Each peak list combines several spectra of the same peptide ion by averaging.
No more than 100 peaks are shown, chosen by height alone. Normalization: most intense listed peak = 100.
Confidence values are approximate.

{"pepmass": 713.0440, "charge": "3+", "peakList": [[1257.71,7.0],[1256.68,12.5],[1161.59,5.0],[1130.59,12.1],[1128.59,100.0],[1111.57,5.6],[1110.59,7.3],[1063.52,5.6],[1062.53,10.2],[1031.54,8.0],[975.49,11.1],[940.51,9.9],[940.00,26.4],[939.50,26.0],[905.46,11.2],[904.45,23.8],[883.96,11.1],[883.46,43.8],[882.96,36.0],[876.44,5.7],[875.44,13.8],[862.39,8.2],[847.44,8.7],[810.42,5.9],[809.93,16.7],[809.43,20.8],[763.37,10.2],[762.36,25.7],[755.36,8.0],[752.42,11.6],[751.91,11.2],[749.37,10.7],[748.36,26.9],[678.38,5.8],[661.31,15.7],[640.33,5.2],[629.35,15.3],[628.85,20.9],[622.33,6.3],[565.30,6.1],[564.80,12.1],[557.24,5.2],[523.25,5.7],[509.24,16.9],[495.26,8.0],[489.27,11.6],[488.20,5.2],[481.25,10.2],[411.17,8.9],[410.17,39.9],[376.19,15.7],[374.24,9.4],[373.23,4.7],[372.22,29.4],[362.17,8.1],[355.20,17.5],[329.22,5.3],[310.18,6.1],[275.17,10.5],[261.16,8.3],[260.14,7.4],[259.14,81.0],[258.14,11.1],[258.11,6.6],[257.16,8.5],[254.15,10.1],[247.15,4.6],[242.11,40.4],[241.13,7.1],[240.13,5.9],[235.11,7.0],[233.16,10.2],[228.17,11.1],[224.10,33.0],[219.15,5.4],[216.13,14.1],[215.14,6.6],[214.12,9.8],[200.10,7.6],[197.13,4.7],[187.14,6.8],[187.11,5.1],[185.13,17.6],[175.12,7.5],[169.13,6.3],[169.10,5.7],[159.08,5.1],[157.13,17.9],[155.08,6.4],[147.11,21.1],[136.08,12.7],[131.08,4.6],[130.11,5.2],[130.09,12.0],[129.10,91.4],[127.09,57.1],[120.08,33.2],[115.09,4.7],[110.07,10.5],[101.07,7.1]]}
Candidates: {"SK(+43.99)IFDFVKPGVITGDDVQK": "99%"}
Calculated mass: 2136.1103 Da
Explained intensity: 59%
Protein match: Fructose-bisphosphate aldolase class 2 (fbaA, P0AB71)
Residues: 2-20
Organism: Escherichia coli
Peaks accounted for:
immonium Q	101.07
immonium F	120.08
y1-H2O	129.10
y1-NH3	130.09
y1-H2O isotope	130.11
y1	147.11
b3++	187.11
b2-H2O	242.11
internal-PGV	254.15
y2-H2O	257.16
y2-NH3	258.14
y2	275.17
b3-H2O	355.20
internal-DFV	362.17
y3	374.24
internal-IFD	376.19
internal-FDF	410.17
internal-FDF isotope	411.17
y4	489.27
internal-FDFV	509.24
internal-IFDF	523.25
y11++	564.80
y11++ isotope	565.30
y12++	628.85
y12++ isotope	629.35
y6	661.31
y13++	678.38
y14++	751.91
y14++ isotope	752.42
y7	762.36
y7 isotope	763.37
y15++	809.43
y15++ isotope	809.93
y15++ 2nd isotope	810.42
y8	875.44
y8 isotope	876.44
y16++	882.96
y16++ isotope	883.46
y16++ 2nd isotope	883.96
y17++	939.50
y17++ isotope	940.00
y17++ 2nd isotope	940.51
y10	1031.54
y11-H2O	1110.59
y11-NH3	1111.57
y11	1128.59
y12	1256.68
y12 isotope	1257.71

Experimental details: organism=Escherichia coli. Precursor fragmentation: HCD.